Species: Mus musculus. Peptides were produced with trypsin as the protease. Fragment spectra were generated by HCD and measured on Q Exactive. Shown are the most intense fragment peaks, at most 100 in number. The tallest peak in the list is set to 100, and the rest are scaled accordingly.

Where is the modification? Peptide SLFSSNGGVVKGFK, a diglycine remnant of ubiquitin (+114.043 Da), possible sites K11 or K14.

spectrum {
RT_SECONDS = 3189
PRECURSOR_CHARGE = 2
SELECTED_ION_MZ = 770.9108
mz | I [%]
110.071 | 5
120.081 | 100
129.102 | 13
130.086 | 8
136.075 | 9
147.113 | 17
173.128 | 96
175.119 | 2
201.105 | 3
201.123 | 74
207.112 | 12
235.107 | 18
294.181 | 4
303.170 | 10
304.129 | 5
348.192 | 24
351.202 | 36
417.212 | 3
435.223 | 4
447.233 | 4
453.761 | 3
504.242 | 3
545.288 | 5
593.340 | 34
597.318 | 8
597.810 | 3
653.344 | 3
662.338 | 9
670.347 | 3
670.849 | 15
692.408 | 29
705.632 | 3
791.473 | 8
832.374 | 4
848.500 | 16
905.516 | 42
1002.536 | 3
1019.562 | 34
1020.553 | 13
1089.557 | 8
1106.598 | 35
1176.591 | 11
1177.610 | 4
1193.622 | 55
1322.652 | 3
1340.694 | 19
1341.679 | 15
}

The signal assigned to y1 at 147.113, y2 at 294.181 and y3 at 351.202 is compatible with K11 and not with K14. The modification lies on K11, hence SLFSSNGGVVK[GG]GFK.

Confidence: secure
Fragment assignments:
  120.081 imm(F)
  129.102 y1-H2O
  130.086 y1-NH3
  147.113 y1
  173.128 a2
  201.123 b2
  207.112 int FS-CO
  235.107 int FS
  294.181 y2
  348.192 b3
  351.202 y3
  417.212 b4-H2O
  435.223 b4
  447.233 int K[GG]GF
  504.242 b5-H2O
  545.288 y10-NH3 2+
  593.340 y4
  597.318 y11 2+
  662.338 y12-NH3 2+
  670.849 y12 2+
  692.408 y5
  791.473 y6
  848.500 y7
  905.516 y8
  1002.536 y9-NH3
  1019.562 y9
  1106.598 y10
  1176.591 y11-NH3
  1193.622 y11
  1340.694 y12